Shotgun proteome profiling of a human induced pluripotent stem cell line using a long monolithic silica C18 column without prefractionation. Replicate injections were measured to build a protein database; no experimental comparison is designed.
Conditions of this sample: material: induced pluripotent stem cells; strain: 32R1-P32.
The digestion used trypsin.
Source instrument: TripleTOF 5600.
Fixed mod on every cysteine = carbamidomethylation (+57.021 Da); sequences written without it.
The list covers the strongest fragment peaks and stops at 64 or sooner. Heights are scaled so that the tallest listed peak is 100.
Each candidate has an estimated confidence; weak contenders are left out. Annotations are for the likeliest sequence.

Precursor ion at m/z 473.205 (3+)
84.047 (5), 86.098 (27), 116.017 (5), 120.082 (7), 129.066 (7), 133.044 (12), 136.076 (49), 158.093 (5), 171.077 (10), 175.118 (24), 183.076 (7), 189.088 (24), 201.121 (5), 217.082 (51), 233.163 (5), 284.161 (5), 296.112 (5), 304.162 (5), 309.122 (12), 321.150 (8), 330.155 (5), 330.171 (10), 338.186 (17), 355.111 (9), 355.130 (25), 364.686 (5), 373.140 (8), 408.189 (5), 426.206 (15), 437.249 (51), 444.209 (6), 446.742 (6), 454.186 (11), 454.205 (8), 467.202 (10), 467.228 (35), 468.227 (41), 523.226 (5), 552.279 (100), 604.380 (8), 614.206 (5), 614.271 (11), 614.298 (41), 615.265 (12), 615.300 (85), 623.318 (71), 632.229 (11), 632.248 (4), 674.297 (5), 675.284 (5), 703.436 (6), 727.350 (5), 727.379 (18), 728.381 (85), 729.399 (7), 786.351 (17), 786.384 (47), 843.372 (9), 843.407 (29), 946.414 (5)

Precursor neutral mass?
A neutral mass of 1416.593 Da follows from (m/z − 1.00728) × 3.

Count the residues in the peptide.
Residue count: 12.

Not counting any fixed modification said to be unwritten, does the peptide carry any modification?
No, nothing to report.

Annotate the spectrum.
y1 = 175.118, y2 = 338.186, y3 = 437.249, y4 = 552.279, y5 = 623.318, y6 = 786.384, y7 = 946.414, b4 = 373.140, b6 = 632.229, y1-NH3 = 158.093, y2-NH3 = 321.150, b2-H2O = 183.076, b4-H2O = 355.130, b5-H2O = 454.186, precursor-H2O 3+ = 467.202, Imm-C(cam) = 133.044, Imm-Y = 136.076

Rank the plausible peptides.
EAGDVCYADVYR (confidence 99%)

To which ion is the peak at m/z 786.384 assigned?
The m/z 786.384 peak is y6, meaning the last 6 residues (YADVYR), charge 1+.

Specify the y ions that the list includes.
y1, y2, y3, y4, y5, y6 and y7.